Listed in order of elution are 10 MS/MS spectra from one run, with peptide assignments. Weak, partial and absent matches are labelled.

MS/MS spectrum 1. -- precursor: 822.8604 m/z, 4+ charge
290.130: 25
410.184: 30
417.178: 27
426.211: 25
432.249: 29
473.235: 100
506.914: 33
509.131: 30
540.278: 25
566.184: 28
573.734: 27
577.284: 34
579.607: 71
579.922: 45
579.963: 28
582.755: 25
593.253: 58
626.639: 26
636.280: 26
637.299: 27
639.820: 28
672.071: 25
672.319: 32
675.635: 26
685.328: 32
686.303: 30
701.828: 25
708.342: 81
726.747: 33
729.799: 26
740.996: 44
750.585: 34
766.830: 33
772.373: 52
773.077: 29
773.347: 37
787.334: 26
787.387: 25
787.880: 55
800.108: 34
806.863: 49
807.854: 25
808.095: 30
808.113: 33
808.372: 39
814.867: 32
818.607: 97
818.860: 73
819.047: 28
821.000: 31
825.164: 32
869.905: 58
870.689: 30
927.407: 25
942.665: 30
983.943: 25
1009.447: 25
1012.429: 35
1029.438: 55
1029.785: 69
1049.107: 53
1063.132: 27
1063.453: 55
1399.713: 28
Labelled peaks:
* 639.82 = y14(2+)
* 708.34 = y15(2+) +H
* 787.39 = y17(2+) +GT
* 579.61 = y18(3+) +Y
* 983.94 = y20(2+) +DD
* 1012.43 = y21(2+) +G
* 1029.44 = y33(3+)
* 1063.13 = y34(3+) +T
* 290.13 = b3 +TTS
* 582.76 = b13(2+)
* 870.69 = b28(3+)
* 593.25 = b6-18
* 573.73 = b13-18(2+)
* 806.86 = p-64(4+)
* 818.61 = p-17(4+)
* 818.86 = p-17(4+) 13C
Best match: TTSYGTHTGSGGGTGDDYGTHNTRGGGGM[Oxidation]TGAVGK [probable]
Chemical formula: C131H202N44O54S; Theoretical neutral mass: 3287.4134 Da; Explained intensity: 30%; Bonds covered: 11 of 34; Taxon: Cicer arietinum; Residues the ladder does not order: Y4-G13, G19-T20, N22-G28, M29-K35

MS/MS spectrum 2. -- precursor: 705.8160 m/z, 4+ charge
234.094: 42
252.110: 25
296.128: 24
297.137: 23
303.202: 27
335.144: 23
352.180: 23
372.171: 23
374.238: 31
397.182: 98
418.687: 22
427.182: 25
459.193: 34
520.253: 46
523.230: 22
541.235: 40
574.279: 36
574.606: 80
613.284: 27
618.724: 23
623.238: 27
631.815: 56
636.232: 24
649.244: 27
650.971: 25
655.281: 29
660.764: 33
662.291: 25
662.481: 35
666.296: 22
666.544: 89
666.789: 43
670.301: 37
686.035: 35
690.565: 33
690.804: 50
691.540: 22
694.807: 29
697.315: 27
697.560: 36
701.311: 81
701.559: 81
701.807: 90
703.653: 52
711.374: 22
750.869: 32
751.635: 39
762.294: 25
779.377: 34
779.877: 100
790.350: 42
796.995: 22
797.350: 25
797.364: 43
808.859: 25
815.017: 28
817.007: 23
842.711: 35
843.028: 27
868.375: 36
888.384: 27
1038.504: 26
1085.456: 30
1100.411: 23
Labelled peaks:
* 303.20 = y3 +VGK
* 374.24 = y4 +A
* 631.82 = y14(2+)
* 750.87 = y16(2+) +TH
* 779.38 = y17(2+) +G
* 574.28 = y18(3+) +Y
* 650.97 = y20(3+) +DD
* 703.65 = y22(3+) +TG
* 666.30 = y29(4+)
* 397.18 = b4
* 541.24 = b6 +GS
* 655.28 = b8 +GG
* 1100.41 = b13
* 660.76 = b15(2+) +YG
* 352.18 = y8-17(2+)
* 523.23 = b6-18
* 623.24 = b14-18(2+)
* 701.31 = p-18(4+)
* 701.56 = p-17(4+)
* 701.81 = p-17(4+) 13C
Best match: GTHTGSGGGTGDDYGTHNTRGGGGMTGAVGK [probable]
Chemical formula: C111H174N40O45S; Theoretical neutral mass: 2819.2277 Da; Explained intensity: 36%; Bonds covered: 12 of 30; Taxon: Cicer arietinum; Residues the ladder does not order: G1-T2, H3-T4, G5-S6, T10-G11, T16-H17, N18-G27, V29-K31

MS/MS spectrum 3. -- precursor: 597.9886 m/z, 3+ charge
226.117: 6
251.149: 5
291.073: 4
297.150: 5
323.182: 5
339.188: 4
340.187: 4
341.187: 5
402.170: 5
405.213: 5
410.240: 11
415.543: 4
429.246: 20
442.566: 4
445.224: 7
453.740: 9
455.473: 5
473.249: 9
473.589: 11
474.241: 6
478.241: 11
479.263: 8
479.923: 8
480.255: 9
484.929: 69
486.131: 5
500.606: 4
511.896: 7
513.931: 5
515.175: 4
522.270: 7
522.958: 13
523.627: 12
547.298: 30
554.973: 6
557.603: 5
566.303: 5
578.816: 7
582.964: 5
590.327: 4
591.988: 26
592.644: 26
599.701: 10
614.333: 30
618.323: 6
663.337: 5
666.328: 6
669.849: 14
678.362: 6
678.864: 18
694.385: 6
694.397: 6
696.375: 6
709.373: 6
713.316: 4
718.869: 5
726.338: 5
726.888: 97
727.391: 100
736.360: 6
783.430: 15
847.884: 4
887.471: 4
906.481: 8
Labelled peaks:
* 429.25 = y4
* 694.40 = y6 +HK
* 405.21 = y7(2+) +D
* 906.48 = y8 +P
* 453.74 = y8(2+)
* 522.27 = y9(2+) +H
* 578.82 = y10(2+) +I
* 614.33 = y11(2+) +A
* 678.36 = y12(2+) +Q
* 726.89 = y13(2+) +P
* 484.93 = y13(3+)
* 783.43 = y14(2+) +L
* 554.97 = y15(3+) +P
* 340.19 = b3 +EPL
* 339.19 = y6-17(2+)
* 445.22 = y8-17(2+)
* 669.85 = y12-17(2+)
* 591.99 = p-18(3+)
* 410.24 = internal-LPQA
* 478.24 = internal-PDHK
* 547.30 = internal-PQAIH
* 727.39 = y13(2+) 13C
Best match: EPLPQAIHPDHKPANK [confident]
Chemical formula: C80H126N24O23; Theoretical neutral mass: 1790.9428 Da; Explained intensity: 63%; Bonds covered: 11 of 15; Taxon: Cicer arietinum; Residues the ladder does not order: H11-K12, P13-K16

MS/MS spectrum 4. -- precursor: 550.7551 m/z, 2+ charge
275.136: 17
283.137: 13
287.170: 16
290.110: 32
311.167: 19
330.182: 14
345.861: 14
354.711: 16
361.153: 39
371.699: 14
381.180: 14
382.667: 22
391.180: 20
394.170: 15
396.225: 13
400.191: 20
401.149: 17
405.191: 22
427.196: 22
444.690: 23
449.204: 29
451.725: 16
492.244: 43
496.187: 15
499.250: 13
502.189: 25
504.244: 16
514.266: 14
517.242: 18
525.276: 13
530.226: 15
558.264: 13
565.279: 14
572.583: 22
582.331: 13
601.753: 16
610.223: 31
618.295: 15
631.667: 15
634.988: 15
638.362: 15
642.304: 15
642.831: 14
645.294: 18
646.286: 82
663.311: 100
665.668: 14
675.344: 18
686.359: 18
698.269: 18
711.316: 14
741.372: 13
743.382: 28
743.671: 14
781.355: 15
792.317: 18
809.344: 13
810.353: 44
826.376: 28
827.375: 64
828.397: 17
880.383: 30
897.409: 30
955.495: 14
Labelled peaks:
* 275.14 = y3 +AQG
* 492.24 = b4
* 663.31 = b6 +GN
* 826.38 = b7 +Y
* 897.41 = b8 +A
* 449.20 = b8(2+)
* 311.17 = b3-18
* 645.29 = b6-18
* 646.29 = b6-17
* 809.34 = b7-17
* 880.38 = b8-17
Best match: AKEYGNYAQG [possible]

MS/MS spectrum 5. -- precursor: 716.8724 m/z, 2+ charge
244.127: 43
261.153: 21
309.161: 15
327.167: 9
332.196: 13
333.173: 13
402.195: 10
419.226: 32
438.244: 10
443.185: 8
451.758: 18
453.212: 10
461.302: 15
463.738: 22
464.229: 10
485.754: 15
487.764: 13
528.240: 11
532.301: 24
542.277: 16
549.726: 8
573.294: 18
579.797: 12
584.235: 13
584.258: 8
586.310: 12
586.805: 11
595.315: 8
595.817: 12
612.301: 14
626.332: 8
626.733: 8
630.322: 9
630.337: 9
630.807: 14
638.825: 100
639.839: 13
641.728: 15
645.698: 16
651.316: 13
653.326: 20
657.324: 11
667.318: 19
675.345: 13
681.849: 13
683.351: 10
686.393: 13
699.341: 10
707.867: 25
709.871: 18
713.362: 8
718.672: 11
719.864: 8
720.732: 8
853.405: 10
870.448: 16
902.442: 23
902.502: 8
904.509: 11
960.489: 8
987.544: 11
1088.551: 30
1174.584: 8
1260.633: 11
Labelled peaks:
* 261.15 = y2 +NK
* 332.20 = y3 +A
* 419.23 = y4 +S
* 532.30 = y5 +I
* 902.50 = y8 +VRD
* 451.76 = y8(2+)
* 1088.55 = y10 +GE
* 595.32 = y11(2+) +T
* 638.83 = y12(2+) +S
* 244.13 = b3 +GVS
* 402.20 = b5 +TG
* 630.32 = b7 +EV
* 586.81 = b12(2+)
* 586.31 = y11-18(2+)
* 327.17 = b4-18
* 612.30 = b7-18
* 542.28 = b11-18(2+)
* 707.87 = p-18(2+)
Best match: GVSTGEVRDISANK [confident]
Chemical formula: C58H101N19O23; Theoretical neutral mass: 1431.7318 Da; Explained intensity: 42%; Bonds covered: 10 of 13; Taxon: Cicer arietinum; Residues the ladder does not order: G1-V2, R8-D9, N13-K14

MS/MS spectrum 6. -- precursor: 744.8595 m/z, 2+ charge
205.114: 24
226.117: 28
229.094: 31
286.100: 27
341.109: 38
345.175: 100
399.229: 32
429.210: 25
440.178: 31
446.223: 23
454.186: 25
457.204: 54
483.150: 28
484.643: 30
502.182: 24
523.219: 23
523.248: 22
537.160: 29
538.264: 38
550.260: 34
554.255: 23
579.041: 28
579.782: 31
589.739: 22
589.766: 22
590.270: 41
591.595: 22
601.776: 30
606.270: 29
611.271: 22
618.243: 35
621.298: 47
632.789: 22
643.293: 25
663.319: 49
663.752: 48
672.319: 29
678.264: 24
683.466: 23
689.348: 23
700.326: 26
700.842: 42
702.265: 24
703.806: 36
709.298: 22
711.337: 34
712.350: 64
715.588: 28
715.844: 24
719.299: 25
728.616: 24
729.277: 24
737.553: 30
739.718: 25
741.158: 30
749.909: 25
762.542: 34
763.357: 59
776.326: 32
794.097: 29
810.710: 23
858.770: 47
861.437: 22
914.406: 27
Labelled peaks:
* 345.18 = y4
* 446.22 = y5 +T
* 457.20 = b5
* 621.30 = b12(2+)
* 700.33 = b14(2+) +TG
* 341.11 = b4-17
* 440.18 = b5-17
* 663.32 = b13-17(2+)
* 429.21 = a5
Best match: GNEGVIKTEDTPTGA [possible]

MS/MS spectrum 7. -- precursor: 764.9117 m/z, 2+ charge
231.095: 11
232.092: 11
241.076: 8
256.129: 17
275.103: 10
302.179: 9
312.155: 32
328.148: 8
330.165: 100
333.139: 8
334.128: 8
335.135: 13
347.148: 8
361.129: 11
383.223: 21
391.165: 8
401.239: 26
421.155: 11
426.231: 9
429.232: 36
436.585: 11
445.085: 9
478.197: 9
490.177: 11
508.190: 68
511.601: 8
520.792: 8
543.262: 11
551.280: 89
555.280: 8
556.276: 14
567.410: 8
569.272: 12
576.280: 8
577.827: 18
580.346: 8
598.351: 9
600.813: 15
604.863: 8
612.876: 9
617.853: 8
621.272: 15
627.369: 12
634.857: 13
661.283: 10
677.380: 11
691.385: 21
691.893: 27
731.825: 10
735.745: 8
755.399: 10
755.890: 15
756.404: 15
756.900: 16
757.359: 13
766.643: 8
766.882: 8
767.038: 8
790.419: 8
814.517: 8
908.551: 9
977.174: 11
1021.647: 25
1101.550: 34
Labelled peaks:
* 334.13 = y3 +GEE
* 421.16 = y4 +S
* 508.19 = y5 +S
* 621.27 = y6 +I
* 908.55 = b8
* 1021.65 = b9 +I
* 598.35 = b11(2+) +SS
* 691.39 = b13(2+) +GE
* 490.18 = y5-18
* 617.85 = b12-18(2+)
* 756.40 = p-17(2+)
* 756.90 = p-17(2+) 13C
Best match: VKKPIENVISSGEE [probable]
Chemical formula: C66H113N17O24; Theoretical neutral mass: 1527.8144 Da; Explained intensity: 21%; Bonds covered: 5 of 13; Taxon: Cicer arietinum; Residues the ladder does not order: V1-V8, G12-E13

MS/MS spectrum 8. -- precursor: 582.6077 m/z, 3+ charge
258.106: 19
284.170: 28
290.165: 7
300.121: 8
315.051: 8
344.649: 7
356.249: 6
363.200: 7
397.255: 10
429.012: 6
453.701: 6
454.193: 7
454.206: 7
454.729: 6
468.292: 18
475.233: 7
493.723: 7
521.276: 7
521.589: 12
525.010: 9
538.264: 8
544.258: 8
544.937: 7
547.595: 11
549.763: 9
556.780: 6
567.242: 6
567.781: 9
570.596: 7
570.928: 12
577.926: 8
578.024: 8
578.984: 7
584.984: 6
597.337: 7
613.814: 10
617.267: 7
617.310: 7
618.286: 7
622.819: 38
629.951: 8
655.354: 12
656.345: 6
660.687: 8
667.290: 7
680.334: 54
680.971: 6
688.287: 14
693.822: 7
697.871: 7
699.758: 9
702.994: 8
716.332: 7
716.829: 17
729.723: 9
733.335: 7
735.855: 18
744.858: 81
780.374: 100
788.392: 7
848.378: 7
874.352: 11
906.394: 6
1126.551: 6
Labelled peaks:
* 284.17 = y2 +HK
* 397.26 = y3 +I
* 468.29 = y4 +A
* 597.34 = y5 +E
* 363.20 = y7(2+) +AG
* 622.82 = y11(2+)
* 680.33 = y12(2+) +D
* 744.86 = y13(2+) +E
* 780.37 = y14(2+) +A
* 258.11 = b3 +DAA
* 874.35 = b8
* 290.17 = y5-18(2+)
* 613.81 = y11-18(2+)
* 735.86 = y13-18(2+)
Best match: DAAEDTRDFAGEAIHK [confident]
Chemical formula: C73H112N22O28; Theoretical neutral mass: 1744.8016 Da; Explained intensity: 51%; Bonds covered: 10 of 15; Taxon: Cicer arietinum; Residues the ladder does not order: D1-A2, T6-D8, A10-G11, H15-K16

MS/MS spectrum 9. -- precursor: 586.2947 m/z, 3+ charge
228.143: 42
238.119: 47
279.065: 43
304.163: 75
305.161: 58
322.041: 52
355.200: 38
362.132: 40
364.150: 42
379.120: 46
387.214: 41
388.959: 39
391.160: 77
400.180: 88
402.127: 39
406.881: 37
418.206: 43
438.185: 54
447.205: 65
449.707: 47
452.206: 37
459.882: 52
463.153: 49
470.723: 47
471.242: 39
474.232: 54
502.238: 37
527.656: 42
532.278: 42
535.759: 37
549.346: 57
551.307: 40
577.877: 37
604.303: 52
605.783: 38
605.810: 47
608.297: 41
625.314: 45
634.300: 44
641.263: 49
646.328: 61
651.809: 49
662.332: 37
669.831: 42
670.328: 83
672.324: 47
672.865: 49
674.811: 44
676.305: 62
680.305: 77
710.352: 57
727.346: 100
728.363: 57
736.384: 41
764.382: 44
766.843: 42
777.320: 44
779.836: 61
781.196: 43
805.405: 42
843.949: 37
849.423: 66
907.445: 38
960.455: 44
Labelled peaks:
* 532.28 = y9(2+)
* 605.81 = y10(2+) +F
* 670.33 = y11(2+) +E
* 727.35 = y12(2+) +N
* 805.41 = y14(2+) +GV
* 304.16 = b3 +FGV
* 418.21 = b4 +N
* 907.45 = b8
* 474.23 = y8-17(2+)
* 676.31 = b6-18
Best match: FGVNEFVNPKEHDKP [likely]

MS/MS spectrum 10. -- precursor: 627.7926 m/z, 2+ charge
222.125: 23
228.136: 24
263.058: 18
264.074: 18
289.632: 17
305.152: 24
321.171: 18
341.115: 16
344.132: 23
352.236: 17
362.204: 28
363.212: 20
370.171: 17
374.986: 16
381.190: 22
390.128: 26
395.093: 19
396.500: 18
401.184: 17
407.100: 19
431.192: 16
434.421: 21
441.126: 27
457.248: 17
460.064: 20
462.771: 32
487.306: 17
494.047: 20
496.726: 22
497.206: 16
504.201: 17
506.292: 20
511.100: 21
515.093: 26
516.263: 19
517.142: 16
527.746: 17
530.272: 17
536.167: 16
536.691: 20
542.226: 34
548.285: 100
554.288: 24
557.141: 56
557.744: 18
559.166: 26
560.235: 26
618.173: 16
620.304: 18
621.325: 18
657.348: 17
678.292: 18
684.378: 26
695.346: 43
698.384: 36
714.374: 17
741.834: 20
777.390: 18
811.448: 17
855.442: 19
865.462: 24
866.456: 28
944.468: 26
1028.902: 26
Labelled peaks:
* 362.20 = y4
* 548.29 = y5 +W
* 695.35 = y6 +F
* 865.46 = y8 +GL
* 390.13 = b3 +EME
* 560.24 = b5 +GL
* 530.27 = y5-18
* 542.23 = b5-18
* 431.19 = internal-MEGL
Best match: EMEGLFWGASK [probable]
Chemical formula: C57H83N13O17S; Theoretical neutral mass: 1253.5751 Da; Explained intensity: 21%; Bonds covered: 4 of 10; Residues the ladder does not order: E1-E3, G4-L5, G8-K11

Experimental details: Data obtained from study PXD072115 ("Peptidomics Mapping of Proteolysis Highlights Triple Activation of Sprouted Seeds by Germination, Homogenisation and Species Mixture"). Instrument for these spectra: timsTOF Pro.